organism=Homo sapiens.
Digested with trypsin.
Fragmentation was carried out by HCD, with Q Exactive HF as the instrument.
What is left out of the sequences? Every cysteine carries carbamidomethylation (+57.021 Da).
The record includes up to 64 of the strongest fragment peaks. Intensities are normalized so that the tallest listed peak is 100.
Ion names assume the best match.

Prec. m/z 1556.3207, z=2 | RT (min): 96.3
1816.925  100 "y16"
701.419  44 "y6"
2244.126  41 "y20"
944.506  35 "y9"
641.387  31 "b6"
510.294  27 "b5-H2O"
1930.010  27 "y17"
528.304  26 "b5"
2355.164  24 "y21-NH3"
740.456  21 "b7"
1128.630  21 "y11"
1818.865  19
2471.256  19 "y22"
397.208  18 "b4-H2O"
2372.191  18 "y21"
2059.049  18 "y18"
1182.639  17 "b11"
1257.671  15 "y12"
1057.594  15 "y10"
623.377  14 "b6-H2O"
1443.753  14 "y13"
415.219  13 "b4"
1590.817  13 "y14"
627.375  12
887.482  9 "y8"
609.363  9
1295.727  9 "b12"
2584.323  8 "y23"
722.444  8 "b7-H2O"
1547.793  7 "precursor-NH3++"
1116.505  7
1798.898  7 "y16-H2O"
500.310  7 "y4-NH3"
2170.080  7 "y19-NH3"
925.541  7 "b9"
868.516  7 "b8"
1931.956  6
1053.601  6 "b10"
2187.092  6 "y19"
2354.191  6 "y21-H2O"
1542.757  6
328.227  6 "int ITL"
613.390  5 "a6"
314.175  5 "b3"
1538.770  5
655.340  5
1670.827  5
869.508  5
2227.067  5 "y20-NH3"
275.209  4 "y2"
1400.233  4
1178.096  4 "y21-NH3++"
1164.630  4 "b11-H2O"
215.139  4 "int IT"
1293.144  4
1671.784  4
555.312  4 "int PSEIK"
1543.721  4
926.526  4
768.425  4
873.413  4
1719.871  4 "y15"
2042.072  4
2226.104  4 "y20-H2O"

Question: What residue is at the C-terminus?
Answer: The residue is lysine (K).

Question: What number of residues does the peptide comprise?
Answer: The peptide is 28 residues long.

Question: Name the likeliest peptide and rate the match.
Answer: AEITLLVQGQELPEFWEALGGEPSEIKK
Reliability: 99%

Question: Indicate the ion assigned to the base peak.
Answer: m/z 1816.925 is y16: the last 16 residues (PEFWEALGGEPSEIKK), charge 1+.

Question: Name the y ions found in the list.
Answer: y2, y6, y8, y9, y10, y11, y12, y13, y14, y15, y16, y17, y18, y19, y20, y21, y22 and y23.

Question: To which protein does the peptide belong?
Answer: Protein flightless-1 homolog (FLII, Q13045), residues 688 to 715.

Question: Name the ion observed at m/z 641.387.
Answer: The peak at m/z 641.387 is the ion b6, which here means the first 6 residues (AEITLL), charge 1+.